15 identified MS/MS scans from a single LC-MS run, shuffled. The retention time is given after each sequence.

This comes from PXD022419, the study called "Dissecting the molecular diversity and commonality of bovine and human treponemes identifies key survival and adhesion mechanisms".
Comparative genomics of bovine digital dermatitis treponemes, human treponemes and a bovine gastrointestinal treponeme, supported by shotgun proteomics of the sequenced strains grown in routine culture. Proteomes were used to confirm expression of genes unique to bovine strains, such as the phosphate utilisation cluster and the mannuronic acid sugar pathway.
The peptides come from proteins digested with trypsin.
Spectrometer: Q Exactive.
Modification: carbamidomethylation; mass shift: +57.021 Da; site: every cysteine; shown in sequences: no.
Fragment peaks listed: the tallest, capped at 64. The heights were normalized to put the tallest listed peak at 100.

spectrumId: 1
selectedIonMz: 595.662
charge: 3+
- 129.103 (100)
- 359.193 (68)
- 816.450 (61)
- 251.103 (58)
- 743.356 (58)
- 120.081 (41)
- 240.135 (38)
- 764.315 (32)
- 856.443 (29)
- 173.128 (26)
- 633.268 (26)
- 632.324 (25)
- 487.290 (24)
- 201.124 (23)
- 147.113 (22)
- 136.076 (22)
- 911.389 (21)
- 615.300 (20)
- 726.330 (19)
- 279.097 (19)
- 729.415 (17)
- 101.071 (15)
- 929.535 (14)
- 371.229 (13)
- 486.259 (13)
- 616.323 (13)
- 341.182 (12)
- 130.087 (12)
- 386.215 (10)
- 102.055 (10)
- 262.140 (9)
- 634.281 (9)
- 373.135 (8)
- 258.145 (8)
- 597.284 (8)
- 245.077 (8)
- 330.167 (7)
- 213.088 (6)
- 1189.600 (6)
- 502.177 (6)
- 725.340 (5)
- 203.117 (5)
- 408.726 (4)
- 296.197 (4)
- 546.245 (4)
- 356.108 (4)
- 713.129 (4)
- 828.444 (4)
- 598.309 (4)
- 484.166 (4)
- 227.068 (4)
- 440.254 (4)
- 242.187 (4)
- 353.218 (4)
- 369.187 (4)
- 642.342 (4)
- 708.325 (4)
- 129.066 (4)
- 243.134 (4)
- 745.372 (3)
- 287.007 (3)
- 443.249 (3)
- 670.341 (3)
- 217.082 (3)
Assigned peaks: 147.113 y1 +K, 262.140 y2 +D, 359.193 y3 +P, 487.290 y4 +K, 729.415 y6 +LE, 816.450 y7 +S, 408.726 y7 2+, 929.535 y8 +L, 242.187 b2 +KL, 371.229 b3 +E, 486.259 b4 +D, 615.300 b5 +E, 743.356 b6 +Q, 856.443 b7 +I, 129.103 y1-H2O, 130.087 y1-NH3, 341.182 y3-H2O, 353.218 b3-H2O, 597.284 b5-H2O, 725.340 b6-H2O, 726.330 b6-NH3, 828.444 a7, 173.128 int LS-CO, 201.124 int LS, 213.088 int PD, 217.082 int ED-CO, 227.068 int ED-H2O, 240.135 int EK-H2O, 243.134 int LE, 245.077 int ED, 258.145 int EK, 330.167 int SLE, 373.135 int DEQ, 443.249 int LSLE, 502.177 int EDEQ, 101.071 imm. Q, 102.055 imm. E
Peptide candidates:
#1 KLEDEQILSLEKPDK - very strong
tR = 37.9 min

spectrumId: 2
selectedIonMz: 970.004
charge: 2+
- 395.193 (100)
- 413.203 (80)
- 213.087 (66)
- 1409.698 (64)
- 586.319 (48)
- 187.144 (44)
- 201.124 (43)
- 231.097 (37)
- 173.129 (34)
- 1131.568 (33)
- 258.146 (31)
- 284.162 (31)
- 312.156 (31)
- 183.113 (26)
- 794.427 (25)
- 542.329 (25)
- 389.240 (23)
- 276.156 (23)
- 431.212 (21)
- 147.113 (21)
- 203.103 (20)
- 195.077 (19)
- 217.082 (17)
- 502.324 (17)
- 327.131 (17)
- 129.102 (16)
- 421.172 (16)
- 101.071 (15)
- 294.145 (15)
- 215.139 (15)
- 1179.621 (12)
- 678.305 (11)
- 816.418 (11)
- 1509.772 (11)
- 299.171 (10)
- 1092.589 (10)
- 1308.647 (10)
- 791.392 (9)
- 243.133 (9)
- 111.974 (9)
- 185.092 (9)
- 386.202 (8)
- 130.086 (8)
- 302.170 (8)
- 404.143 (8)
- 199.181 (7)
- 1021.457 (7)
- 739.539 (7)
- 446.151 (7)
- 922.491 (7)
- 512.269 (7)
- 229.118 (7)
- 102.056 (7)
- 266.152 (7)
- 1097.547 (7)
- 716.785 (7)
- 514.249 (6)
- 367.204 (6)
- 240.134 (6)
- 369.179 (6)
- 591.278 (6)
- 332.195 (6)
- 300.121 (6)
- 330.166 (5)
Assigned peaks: 147.113 y1 +K, 276.156 y2 +E, 389.240 y3 +L, 502.324 y4 +I, 794.427 y6 +YE, 922.491 y7 +Q, 1092.589 y9 +GL, 1179.621 y10 +S, 1409.698 y12 +TE, 231.097 b2 +ET, 330.166 b3 +V, 431.212 b4 +T, 1308.647 b12, 129.102 y1-H2O, 130.086 y1-NH3, 258.146 y2-H2O, 213.087 b2-H2O, 312.156 b3-H2O, 413.203 b4-H2O, 512.269 b5-H2O, 102.056 a1, 203.103 a2, 302.170 a3, 173.129 int TV-CO, 183.113 int TV-H2O, 201.124 int TV, 215.139 int EI-CO, 217.082 int ES, 243.133 int EI, 299.171 int GLQ, 386.202 int SGLQ, 421.172 int QYE, 101.071 imm. Q
Peptide candidates:
#1 ETVTVTESGLQYEILEK - very strong
tR = 53.4 min

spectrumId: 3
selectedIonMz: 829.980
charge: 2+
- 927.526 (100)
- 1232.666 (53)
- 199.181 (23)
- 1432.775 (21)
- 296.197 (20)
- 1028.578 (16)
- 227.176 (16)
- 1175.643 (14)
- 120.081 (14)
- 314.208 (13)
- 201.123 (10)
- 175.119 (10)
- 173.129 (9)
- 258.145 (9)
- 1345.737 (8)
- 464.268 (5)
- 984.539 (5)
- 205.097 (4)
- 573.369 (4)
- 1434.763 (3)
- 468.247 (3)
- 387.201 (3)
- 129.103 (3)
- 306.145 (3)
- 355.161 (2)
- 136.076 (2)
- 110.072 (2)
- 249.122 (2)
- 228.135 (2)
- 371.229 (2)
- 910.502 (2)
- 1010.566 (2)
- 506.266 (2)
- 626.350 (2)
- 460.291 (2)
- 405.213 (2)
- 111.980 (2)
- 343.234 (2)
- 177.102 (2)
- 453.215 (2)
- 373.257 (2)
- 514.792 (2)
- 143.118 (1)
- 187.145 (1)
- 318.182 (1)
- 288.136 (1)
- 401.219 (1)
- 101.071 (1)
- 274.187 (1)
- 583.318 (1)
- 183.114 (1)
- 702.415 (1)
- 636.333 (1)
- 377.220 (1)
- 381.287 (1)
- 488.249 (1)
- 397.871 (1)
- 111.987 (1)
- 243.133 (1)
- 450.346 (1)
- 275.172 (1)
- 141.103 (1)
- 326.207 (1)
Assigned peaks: 175.119 y1 +R, 274.187 y2 +V, 373.257 y3 +V, 460.291 y4 +S, 573.369 y5 +L, 702.415 y6 +E, 927.526 y9 +PGA, 464.268 y9 2+, 1028.578 y10 +T, 514.792 y10 2+, 1175.643 y11 +F, 1232.666 y12 +G, 1345.737 y13 +L, 1432.775 y14 +S, 227.176 b2 +LI, 314.208 b3 +S, 910.502 y9-NH3, 1010.566 y10-H2O, 296.197 b3-H2O, 199.181 a2, 173.129 int IS-CO, 177.102 int GF-CO, 183.114 int IS-H2O, 201.123 int IS, 205.097 int GF, 243.133 int EL, 249.122 int FT, 258.145 int SLG, 288.136 int GFT-H2O, 306.145 int GFT, 318.182 int LGF, 355.161 int PGAE, 371.229 int ISLG, 405.213 int SLGF, 468.247 int PGAEL, 120.081 imm. F
Peptide candidates:
#1 LISLGFTPGAELSVVR - very strong
tR = 63.3 min

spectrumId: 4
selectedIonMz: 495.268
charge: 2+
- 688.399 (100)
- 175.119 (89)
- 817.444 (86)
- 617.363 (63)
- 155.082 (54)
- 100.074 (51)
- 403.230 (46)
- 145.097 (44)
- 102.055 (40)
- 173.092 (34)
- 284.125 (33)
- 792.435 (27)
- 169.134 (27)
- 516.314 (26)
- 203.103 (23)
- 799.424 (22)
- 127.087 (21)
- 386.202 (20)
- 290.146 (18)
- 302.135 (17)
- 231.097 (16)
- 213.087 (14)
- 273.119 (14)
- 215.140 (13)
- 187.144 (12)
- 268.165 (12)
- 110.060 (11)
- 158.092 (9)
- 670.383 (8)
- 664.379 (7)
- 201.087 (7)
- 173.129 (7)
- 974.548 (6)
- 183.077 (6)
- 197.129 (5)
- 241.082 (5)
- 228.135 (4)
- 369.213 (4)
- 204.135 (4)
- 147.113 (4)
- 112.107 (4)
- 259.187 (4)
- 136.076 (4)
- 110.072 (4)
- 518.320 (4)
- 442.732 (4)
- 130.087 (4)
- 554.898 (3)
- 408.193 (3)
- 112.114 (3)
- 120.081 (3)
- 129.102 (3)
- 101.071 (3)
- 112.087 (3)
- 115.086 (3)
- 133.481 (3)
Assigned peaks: 175.119 y1 +R, 290.146 y2 +D, 403.230 y3 +L, 516.314 y4 +I, 617.363 y5 +T, 688.399 y6 +A, 817.444 y7 +E, 173.092 b2 +AT, 302.135 b3 +E, 158.092 y1-NH3, 273.119 y2-NH3, 386.202 y3-NH3, 670.383 y6-H2O, 799.424 y7-H2O, 155.082 b2-H2O, 284.125 b3-H2O, 145.097 a2, 183.077 int EA-H2O, 187.144 int TI-CO, 197.129 int TI-H2O, 201.087 int EA, 203.103 int TE-CO, 213.087 int TE-H2O, 215.140 int TI, 231.097 int TE, 102.055 imm. E, 112.087 imm. R-NH3
Peptide candidates:
#1 ATEATILDR - very strong
tR = 29.4 min

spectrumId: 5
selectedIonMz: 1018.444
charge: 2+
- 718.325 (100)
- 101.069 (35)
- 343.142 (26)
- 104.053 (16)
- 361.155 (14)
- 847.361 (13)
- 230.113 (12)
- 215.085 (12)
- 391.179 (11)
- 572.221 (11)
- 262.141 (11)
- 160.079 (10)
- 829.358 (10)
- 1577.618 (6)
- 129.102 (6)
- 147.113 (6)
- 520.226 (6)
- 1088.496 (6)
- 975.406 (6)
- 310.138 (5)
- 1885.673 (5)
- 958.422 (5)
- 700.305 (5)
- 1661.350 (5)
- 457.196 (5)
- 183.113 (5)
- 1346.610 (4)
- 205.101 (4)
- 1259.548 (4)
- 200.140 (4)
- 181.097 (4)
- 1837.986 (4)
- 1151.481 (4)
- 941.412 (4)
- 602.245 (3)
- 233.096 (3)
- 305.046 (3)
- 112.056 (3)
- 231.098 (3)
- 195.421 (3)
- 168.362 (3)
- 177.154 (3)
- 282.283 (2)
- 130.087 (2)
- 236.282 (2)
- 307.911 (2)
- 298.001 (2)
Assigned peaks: 147.113 y1 +K, 262.141 y2 +D, 391.179 y3 +E, 520.226 y4 +E, 718.325 y6 +PT, 847.361 y7 +E, 1346.610 y12, 233.096 b2 +MT, 361.155 b3 +Q, 129.102 y1-H2O, 130.087 y1-NH3, 829.358 y7-H2O, 215.085 b2-H2O, 343.142 b3-H2O, 205.101 a2, 230.113 int TQ, 231.098 int TE, 457.196 int EPTE, 572.221 int PTEED, 104.053 imm. M
Peptide candidates:
#1 MTQVDDSGNLQEPTEEDK - very strong
tR = 32.2 min

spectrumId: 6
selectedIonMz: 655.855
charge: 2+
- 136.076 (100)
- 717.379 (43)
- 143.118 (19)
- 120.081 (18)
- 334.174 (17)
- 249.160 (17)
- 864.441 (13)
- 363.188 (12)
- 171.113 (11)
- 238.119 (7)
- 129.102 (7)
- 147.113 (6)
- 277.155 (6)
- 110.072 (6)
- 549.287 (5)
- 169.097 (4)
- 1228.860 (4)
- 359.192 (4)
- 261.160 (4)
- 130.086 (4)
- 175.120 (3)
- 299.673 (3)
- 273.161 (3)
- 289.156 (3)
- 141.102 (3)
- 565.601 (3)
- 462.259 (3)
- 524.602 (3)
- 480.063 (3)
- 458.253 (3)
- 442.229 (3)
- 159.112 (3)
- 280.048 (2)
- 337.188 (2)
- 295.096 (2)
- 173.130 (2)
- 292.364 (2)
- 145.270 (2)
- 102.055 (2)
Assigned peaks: 147.113 y1 +K, 363.188 y3 +SE, 462.259 y4 +V, 549.287 y5 +S, 717.379 y7 +PA, 359.192 y7 2+, 864.441 y8 +F, 171.113 b2 +GI, 334.174 b3 +Y, 129.102 y1-H2O, 130.086 y1-NH3, 143.118 a2, 141.102 int PA-CO, 169.097 int PA, 249.160 int IY-CO, 261.160 int LF, 277.155 int IY, 442.229 int PASVS, 102.055 imm. E, 120.081 imm. F, 136.076 imm. Y
Peptide candidates:
#1 GIYLFPASVSEK - very strong
tR = 51.8 min

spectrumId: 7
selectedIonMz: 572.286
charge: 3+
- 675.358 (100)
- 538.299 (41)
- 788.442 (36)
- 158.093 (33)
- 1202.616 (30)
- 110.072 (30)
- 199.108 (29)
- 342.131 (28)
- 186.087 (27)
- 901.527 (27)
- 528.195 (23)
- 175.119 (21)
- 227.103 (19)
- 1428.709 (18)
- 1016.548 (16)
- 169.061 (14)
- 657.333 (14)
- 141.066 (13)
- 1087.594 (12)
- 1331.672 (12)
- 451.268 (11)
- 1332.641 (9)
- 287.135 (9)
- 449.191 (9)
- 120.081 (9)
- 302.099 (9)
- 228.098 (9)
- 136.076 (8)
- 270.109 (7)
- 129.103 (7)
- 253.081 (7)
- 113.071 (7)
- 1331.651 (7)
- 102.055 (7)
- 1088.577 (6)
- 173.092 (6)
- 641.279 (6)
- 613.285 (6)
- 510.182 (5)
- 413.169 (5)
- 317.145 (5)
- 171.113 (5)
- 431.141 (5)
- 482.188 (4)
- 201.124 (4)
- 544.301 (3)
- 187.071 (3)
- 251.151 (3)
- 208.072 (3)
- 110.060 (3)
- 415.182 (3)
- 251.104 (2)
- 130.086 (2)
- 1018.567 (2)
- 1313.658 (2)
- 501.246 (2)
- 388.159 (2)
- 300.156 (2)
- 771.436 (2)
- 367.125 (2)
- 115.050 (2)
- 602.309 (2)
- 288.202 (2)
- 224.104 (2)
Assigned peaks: 175.119 y1 +R, 288.202 y2 +I, 451.268 y3 +Y, 538.299 y4 +S, 675.358 y5 +H, 788.442 y6 +I, 901.527 y7 +L, 1016.548 y8 +D, 1087.594 y9 +A, 544.301 y9 2+, 1202.616 y10 +D, 1331.651 y11 +E, 1428.709 y12 +P, 186.087 b2 +NA, 287.135 b3 +T, 1313.658 y11-H2O, 657.333 y11-H2O 2+, 169.061 b2-NH3, 270.109 b3-NH3, 158.093 a2, 171.113 int TP-CO, 173.092 int AT, 187.071 int DA, 199.108 int TP, 227.103 int PE, 251.104 int SY, 251.151 int IH, 300.156 int ADL, 302.099 int DAD, 342.131 int PED, 388.159 int HSY, 413.169 int PEDA, 415.182 int DADL, 431.141 int EDAD, 501.246 int IHSY, 528.195 int PEDAD, 641.279 int PEDADL, 102.055 imm. E, 110.072 imm. H, 136.076 imm. Y
Peptide candidates:
#1 NATPEDADLIHSYIR - very strong
tR = 43.6 min

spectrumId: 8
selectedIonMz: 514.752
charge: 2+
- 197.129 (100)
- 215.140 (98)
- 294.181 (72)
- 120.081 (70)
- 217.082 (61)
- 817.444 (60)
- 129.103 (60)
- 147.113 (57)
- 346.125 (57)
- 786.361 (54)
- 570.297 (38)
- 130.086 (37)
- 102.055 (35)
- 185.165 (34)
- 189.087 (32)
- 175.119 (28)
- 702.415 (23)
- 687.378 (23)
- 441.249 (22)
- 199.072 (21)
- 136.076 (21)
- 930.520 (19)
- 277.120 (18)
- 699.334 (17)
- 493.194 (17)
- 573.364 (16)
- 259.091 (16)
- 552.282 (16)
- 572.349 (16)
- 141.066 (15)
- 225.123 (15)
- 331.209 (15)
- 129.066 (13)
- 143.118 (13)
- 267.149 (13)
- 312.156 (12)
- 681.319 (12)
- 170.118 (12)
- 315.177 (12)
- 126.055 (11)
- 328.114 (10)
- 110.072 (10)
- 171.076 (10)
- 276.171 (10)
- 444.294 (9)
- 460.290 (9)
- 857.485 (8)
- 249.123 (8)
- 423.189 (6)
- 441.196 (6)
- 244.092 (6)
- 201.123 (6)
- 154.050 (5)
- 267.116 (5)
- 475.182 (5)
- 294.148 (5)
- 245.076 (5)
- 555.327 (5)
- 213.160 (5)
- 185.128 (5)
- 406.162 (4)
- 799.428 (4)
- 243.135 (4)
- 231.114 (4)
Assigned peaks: 147.113 y1 +K, 294.181 y2 +F, 441.249 y3 +F, 570.297 y4 +E, 699.334 y5 +E, 786.361 y6 +S, 243.135 b2 +EL, 129.103 y1-H2O, 130.086 y1-NH3, 276.171 y2-H2O, 552.282 y4-H2O, 681.319 y5-H2O, 225.123 b2-H2O, 312.156 b3-H2O, 441.196 b4-H2O, 102.055 a1, 215.140 a2, 328.114 int SEE-H2O, 346.125 int SEE, 406.162 int EEF, 493.194 int SEEF, 120.081 imm. F
Peptide candidates:
#1 ELSEEFFK - very strong
tR = 44.3 min

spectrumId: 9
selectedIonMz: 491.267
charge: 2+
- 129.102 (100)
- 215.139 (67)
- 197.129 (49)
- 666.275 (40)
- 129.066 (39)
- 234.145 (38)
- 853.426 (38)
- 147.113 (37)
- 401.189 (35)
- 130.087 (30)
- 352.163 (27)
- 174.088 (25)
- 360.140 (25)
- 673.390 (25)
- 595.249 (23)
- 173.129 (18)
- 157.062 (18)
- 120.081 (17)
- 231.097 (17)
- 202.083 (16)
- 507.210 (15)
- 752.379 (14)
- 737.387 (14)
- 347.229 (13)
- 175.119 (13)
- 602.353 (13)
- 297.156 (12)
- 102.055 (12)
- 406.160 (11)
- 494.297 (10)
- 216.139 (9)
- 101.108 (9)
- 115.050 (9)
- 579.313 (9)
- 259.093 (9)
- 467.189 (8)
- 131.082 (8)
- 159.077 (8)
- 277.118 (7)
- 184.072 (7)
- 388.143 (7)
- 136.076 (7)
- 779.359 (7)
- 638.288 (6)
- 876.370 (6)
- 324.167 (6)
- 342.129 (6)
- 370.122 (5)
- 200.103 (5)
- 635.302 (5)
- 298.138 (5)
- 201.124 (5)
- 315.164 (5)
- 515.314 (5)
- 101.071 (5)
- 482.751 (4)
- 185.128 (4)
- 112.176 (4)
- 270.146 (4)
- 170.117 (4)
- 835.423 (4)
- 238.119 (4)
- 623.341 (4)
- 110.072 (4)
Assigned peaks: 147.113 y1 +K, 234.145 y2 +S, 347.229 y3 +L, 494.297 y4 +F, 623.341 y5 +E, 752.379 y6 +E, 853.426 y7 +T, 635.302 b5, 835.423 b7 +LS, 129.102 y1-H2O, 130.087 y1-NH3, 101.108 a1, 482.751 precursor-NH3 2+, 342.129 int TEE-H2O, 360.140 int TEE, 406.160 int EEF, 507.210 int TEEF, 102.055 imm. E, 120.081 imm. F
Peptide candidates:
#1 KTEEFLSK - very strong
tR = 23.7 min

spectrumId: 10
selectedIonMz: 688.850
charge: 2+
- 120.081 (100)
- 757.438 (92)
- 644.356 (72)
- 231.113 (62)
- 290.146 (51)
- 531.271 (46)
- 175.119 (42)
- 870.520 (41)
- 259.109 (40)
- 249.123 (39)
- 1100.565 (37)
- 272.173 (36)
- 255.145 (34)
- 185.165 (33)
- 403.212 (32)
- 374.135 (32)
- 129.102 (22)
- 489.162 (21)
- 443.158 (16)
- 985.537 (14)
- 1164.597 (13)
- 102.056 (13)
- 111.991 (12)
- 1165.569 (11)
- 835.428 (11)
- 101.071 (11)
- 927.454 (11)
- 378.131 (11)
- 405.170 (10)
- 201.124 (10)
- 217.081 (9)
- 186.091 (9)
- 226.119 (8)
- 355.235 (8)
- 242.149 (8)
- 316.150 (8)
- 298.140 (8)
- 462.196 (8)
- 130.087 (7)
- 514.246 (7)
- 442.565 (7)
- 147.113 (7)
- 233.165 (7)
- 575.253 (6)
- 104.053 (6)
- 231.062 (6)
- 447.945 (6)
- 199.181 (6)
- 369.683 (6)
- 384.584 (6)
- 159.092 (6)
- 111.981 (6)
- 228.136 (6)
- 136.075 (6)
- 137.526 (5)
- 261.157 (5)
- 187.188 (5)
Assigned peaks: 175.119 y1 +R, 272.173 y2 +P, 403.212 y3 +M, 531.271 y4 +Q, 644.356 y5 +L, 757.438 y6 +L, 870.520 y7 +I, 985.537 y8 +D, 1100.565 y9 +D, 255.145 y2-NH3, 514.246 y4-NH3, 259.109 b2-H2O, 374.135 b3-H2O, 489.162 b4-H2O, 102.056 a1, 249.123 a2, 231.062 int DD, 242.149 int LQ, 355.235 int LLQ, 378.131 int FDD, 101.071 imm. Q, 104.053 imm. M, 120.081 imm. F
Peptide candidates:
#1 EFDDILLQMPR - very strong
tR = 64.3 min

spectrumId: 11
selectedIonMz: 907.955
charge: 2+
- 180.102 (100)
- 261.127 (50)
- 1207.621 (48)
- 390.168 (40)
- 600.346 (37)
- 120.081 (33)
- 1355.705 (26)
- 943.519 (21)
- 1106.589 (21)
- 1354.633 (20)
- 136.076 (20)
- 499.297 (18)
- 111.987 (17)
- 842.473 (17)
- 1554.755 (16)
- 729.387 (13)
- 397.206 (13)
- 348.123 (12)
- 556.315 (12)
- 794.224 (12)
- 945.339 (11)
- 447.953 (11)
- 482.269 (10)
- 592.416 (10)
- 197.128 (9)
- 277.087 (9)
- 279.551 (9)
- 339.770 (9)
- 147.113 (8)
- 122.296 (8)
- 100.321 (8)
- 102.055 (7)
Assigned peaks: 499.297 y4, 600.346 y5 +T, 729.387 y6 +E, 842.473 y7 +L, 943.519 y8 +T, 1106.589 y9 +Y, 1207.621 y10 +T, 261.127 b2 +LM[+15.9949], 390.168 b3 +E, 482.269 y4-NH3, 197.128 b2-CH4SO, 397.206 b4-CH4SO, 277.087 int M[+15.9949]E, 348.123 int M[+15.9949]EA, 102.055 imm. E, 120.081 imm. F, 136.076 imm. Y
Peptide candidates:
#1 LM[+15.9949]EAFTYTLETPINR - very strong
tR = 54.4 min

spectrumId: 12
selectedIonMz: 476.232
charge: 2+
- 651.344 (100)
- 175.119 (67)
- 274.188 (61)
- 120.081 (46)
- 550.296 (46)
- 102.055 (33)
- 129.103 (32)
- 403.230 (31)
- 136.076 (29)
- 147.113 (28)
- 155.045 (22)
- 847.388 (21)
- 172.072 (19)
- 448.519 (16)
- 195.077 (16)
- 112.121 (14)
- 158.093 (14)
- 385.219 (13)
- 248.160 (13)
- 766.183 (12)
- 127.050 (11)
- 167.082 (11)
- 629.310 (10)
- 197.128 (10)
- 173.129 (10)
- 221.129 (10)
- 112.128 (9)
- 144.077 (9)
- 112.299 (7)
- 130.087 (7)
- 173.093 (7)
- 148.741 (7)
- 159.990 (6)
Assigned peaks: 175.119 y1 +R, 274.188 y2 +V, 403.230 y3 +E, 550.296 y4 +F, 651.344 y5 +T, 172.072 b2 +NG, 158.093 y1-NH3, 385.219 y3-H2O, 155.045 b2-NH3, 144.077 a2, 102.055 imm. E, 120.081 imm. F
Peptide candidates:
#1 NGETFEVR - very strong
tR = 26.4 min

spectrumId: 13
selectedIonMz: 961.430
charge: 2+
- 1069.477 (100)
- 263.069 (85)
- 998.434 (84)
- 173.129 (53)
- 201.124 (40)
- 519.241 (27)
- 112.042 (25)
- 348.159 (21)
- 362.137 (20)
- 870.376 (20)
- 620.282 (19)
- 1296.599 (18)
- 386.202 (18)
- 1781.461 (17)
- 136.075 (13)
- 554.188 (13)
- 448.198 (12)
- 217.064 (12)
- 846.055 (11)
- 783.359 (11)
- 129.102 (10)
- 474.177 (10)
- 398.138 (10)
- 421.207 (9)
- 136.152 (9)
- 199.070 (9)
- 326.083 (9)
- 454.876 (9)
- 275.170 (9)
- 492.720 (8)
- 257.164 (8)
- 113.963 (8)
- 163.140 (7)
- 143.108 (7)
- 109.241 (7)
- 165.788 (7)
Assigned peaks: 275.170 y2 +QK, 519.241 y4 +DE, 620.282 y5 +T, 783.359 y6 +Y, 870.376 y7 +S, 998.434 y9 +GA, 1069.477 y10 +A, 1296.599 y13 +GAV, 201.124 b2 +TV, 348.159 b3 +M[+15.9949], 129.102 y1-H2O, 386.202 y3-H2O, 173.129 a2, 263.069 int M[+15.9949]D, 362.137 int VM[+15.9949]D, 136.075 imm. Y
Peptide candidates:
#1 TVM[+15.9949]DYGAVAGASYTDEQK - very strong
tR = 36.5 min

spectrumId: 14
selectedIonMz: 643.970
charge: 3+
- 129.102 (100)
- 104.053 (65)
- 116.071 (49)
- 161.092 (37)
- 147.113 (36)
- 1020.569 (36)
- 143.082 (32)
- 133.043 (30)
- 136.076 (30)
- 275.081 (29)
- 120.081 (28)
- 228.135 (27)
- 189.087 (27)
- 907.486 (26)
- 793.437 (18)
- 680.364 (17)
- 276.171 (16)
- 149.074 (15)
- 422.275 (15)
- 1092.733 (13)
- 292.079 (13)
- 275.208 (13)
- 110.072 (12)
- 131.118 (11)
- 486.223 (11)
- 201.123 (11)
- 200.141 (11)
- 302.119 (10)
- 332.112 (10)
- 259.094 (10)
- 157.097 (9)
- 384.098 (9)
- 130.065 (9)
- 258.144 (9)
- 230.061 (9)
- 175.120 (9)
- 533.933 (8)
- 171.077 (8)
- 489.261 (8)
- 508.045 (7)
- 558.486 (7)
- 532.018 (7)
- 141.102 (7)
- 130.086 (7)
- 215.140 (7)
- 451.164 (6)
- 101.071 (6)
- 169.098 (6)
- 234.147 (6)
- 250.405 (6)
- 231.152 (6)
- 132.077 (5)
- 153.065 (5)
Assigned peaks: 147.113 y1 +K, 275.208 y2 +K, 422.275 y3 +F, 680.364 y5 +EE, 793.437 y6 +I, 907.486 y7 +N, 1020.569 y8 +L, 189.087 b2 +ST, 129.102 y1-H2O, 130.086 y1-NH3, 171.077 b2-H2O, 302.119 b3-H2O, 161.092 a2, 104.053 imm. M, 120.081 imm. F, 133.043 imm. C(cam)
Peptide candidates:
#1 STMCNCGVLNIEEFKK - very strong
tR = 42.8 min

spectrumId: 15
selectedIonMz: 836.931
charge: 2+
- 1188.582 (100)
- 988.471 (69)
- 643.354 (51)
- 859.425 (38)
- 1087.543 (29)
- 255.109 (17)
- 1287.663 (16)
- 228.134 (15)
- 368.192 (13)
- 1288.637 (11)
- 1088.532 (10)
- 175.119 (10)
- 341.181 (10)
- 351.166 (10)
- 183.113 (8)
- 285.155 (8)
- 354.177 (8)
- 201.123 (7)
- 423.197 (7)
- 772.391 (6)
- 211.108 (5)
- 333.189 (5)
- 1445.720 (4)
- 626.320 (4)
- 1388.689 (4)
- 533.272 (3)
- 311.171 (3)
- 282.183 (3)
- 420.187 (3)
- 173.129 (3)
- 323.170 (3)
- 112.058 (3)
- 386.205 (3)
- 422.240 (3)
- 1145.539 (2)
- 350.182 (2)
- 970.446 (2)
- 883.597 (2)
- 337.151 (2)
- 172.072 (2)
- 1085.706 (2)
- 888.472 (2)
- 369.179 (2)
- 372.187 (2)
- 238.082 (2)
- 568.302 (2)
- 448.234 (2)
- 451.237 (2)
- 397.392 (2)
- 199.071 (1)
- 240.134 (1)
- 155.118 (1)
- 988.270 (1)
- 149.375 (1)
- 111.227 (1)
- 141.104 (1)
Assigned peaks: 175.119 y1 +R, 333.189 y3 +GT, 643.354 y6 +PNV, 772.391 y7 +E, 859.425 y8 +S, 988.471 y9 +E, 1087.543 y10 +V, 1188.582 y11 +T, 1287.663 y12 +V, 1388.689 y13 +T, 1445.720 y14 +G, 228.134 b2 +LN, 285.155 b3 +G, 386.205 b4 +T, 626.320 y6-NH3, 970.446 y9-H2O, 211.108 b2-NH3, 368.192 b4-H2O, 369.179 b4-NH3, 568.302 b6-H2O, 172.072 int NG, 173.129 int TV-CO, 183.113 int TV-H2O, 201.123 int TV, 311.171 int PNV, 372.187 int NGTV
Peptide candidates:
#1 LNGTVTVESEPNVGTR - very strong
tR = 33.5 min